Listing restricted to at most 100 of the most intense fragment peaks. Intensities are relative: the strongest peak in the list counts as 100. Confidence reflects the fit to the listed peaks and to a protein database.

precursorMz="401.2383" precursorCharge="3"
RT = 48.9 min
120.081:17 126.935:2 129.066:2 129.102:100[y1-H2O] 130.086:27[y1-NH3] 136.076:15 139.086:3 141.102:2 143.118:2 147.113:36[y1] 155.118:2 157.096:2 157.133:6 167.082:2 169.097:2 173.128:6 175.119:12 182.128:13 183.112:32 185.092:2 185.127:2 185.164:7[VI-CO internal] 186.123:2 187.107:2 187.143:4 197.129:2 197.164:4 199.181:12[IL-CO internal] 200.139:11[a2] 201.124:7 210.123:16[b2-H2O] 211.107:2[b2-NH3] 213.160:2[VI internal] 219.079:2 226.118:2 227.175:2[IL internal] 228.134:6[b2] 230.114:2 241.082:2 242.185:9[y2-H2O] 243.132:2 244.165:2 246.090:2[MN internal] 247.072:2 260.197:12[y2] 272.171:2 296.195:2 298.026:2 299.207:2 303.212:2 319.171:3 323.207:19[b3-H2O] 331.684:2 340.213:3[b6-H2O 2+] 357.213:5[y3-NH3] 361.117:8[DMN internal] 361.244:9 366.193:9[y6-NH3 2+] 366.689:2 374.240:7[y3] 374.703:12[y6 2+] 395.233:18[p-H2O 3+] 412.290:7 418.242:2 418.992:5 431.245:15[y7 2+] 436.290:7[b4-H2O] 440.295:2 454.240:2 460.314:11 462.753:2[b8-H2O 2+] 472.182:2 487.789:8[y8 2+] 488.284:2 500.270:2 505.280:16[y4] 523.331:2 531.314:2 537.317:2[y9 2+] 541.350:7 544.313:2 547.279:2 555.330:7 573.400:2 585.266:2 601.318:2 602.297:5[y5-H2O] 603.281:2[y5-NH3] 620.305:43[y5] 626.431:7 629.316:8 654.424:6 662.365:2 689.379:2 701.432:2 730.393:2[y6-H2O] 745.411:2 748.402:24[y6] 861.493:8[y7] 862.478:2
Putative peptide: QVILKDMNLK
Probability: 0.99
Other candidates: none in contention
Elemental formula: C53H96N14O15S | Mass error: +2.5 ppm | Intensity explained: 62% | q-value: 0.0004 | Order taken from the database: none

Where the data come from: The protease used was trypsin. Fragmentation: HCD.